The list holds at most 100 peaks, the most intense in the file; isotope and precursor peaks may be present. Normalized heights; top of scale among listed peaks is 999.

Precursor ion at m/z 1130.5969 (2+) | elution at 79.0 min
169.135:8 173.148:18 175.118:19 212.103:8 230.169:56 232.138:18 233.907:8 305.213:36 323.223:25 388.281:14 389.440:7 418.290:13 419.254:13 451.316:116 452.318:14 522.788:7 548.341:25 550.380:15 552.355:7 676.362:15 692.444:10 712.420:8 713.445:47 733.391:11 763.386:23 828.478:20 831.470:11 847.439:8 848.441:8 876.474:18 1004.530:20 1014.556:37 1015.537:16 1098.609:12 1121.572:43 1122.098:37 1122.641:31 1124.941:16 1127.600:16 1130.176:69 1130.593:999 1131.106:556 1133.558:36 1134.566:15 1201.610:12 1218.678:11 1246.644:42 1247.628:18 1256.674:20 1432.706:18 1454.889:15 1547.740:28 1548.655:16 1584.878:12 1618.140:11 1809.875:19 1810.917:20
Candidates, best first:
1. [TMTpro]-NEQSLQEIWDYVK[TMTpro] (secure)
PTMs: a TMTpro tag on the N-terminus and a TMTpro tag on K13; Precursor error: -10.6 ppm; Intensity explained: 58%; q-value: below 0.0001; Protein: LINE-1 retrotransposable element ORF1 protein (L1RE1, Q9UN81); Taxon: Homo sapiens
Assigned peaks: intact tag = 305.213, b(1) = 419.254, y(1) = 451.316, y(1) isotope = 452.318, y(2) = 550.380, b(3) = 676.362, y(3) = 713.445, b(4) = 763.386, y(4) = 828.478, b(5) = 876.474, b(6) = 1004.530, y(5) = 1014.556, precursor-NH3++ = 1122.098, precursor++ = 1130.593, b(7) = 1133.558, b(7) isotope = 1134.566, b(8) = 1246.644, y(7) = 1256.674, b(9) = 1432.706, b(10) = 1547.740, y(10) = 1584.878, b(12) = 1809.875

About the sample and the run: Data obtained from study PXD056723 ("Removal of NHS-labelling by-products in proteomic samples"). The study's record names Homo sapiens and Bos taurus. The sample: strain: Expi293; material: cell line tryptic peptides; treatment: Tris quench. Digestion enzyme: trypsin. The fragmentation method was HCD, and the measurements were made on Orbitrap Ascend.